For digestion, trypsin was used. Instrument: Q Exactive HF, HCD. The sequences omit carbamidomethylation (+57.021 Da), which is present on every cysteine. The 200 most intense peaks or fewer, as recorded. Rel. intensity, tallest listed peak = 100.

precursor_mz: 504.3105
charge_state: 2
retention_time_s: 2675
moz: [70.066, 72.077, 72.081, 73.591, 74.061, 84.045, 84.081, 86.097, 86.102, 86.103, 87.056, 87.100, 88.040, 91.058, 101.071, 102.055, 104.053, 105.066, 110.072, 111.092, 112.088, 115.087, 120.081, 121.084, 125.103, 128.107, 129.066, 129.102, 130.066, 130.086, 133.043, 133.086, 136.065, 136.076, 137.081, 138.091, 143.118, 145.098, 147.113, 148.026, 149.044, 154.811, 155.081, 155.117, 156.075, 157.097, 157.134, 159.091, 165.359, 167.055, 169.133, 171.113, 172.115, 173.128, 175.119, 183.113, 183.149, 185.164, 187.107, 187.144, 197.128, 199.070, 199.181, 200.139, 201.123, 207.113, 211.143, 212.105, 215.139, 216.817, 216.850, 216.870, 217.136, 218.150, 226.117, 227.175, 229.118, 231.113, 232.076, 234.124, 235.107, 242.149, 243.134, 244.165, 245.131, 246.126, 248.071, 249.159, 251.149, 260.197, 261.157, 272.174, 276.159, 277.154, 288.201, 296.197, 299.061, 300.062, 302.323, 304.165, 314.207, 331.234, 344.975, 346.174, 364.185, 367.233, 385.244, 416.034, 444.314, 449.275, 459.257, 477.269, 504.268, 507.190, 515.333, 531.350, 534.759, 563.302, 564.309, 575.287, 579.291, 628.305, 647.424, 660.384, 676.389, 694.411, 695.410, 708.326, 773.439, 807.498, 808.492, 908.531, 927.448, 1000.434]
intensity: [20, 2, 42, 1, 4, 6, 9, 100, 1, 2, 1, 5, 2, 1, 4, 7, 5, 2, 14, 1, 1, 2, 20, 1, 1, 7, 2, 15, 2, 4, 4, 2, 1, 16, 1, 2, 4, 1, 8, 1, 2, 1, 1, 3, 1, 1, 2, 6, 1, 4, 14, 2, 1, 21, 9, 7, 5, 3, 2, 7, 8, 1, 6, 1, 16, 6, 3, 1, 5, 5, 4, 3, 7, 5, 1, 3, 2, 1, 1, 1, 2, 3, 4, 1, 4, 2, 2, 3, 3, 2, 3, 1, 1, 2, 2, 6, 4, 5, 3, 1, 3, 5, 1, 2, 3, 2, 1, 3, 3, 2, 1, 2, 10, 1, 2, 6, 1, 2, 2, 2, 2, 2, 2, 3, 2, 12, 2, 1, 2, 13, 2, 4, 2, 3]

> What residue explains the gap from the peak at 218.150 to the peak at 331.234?
Observed 113.084, residue mass 113.084, matched to leucine or isoleucine (L/I).

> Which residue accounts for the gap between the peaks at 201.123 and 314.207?
Here the gap is 113.084, a match for leucine or isoleucine (L/I) with its residue mass of 113.084.

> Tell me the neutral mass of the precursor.
It comes to 1006.606 Da, via (m/z − 1.00728) × 2.

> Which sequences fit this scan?
VTLYSLLAK (firm)

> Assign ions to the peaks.
86.097 Imm-L/I; 72.081 Imm-V; 173.128 a2; 136.076 Imm-Y; 201.123 b2; 129.102 y1-H2O; 807.498 y7; 694.411 y6; 84.081 Imm-K-NH3; 197.128 internal-TL-H2O; 147.113 y1; 187.144 internal-TL-CO; 183.113 b2-H2O; 531.350 y5; 199.181 internal-LL-CO; 296.197 b3-H2O; 215.139 internal-TL; 218.150 y2; 331.234 y3; 130.086 y1-NH3; 74.061 Imm-T; 364.185 internal-LYS; 227.175 internal-LL; 249.159 internal-LY-CO; 314.207 b3; 444.314 y4; 346.174 internal-LYS-H2O; 477.269 b4; 695.410 y6 13C; 449.275 a4; 277.154 internal-LY; 200.139 y2-H2O; 385.244 internal-SLLA; 137.081 Imm-Y 13C; 459.257 b4-H2O

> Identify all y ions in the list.
y1, y2, y3, y4, y5, y6 and y7.

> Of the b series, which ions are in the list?
b2, b3 and b4.